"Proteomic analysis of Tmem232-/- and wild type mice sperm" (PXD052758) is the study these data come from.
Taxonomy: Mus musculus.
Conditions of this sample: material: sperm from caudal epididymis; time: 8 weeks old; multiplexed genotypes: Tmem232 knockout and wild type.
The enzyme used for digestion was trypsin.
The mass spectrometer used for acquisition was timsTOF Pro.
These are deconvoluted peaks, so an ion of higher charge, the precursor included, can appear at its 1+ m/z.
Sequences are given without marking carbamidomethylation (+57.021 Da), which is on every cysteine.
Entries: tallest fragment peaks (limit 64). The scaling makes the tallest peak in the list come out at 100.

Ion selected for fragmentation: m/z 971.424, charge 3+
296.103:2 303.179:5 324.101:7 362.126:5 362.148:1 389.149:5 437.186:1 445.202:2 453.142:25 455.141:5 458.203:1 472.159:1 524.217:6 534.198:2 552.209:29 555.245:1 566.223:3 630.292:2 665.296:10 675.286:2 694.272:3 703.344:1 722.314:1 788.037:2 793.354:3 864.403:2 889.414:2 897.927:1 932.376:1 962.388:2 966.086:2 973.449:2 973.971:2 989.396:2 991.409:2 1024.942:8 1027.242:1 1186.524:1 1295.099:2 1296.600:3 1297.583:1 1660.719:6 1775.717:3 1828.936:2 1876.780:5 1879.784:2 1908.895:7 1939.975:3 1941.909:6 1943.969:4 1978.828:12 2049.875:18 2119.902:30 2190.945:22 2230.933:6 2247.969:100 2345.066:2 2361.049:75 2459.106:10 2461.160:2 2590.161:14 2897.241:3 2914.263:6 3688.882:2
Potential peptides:
- YCEVLGAAATTDYNNNHEGREEDQR [99%]
Modifications: only the fixed ones; Formula: C118H178N38O47S; Theoretical neutral mass: 2911.2427 Da; Bonds covered: 12 of 24; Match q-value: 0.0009; Protein's organism: Mus musculus; Neutral mass: 2911.250 Da
Matched peaks: 303.179 -> y2, 889.414 -> y7, 445.202 -> y7^2, 1660.719 -> y13, 1775.717 -> y14, 1876.780 -> y15, 1024.942 -> y17^2, 2119.902 -> y18, 2190.945 -> y19, 2247.969 -> y20, 2361.049 -> y21, 1295.099 -> y23^2, 324.101 -> b2, 453.142 -> b3, 552.209 -> b4, 665.296 -> b5, 722.314 -> b6, 793.354 -> b7, 864.403 -> b8, 2230.933 -> y20-17, 534.198 -> b4-18, 296.103 -> a2, 524.217 -> a4, 389.149 -> int CEV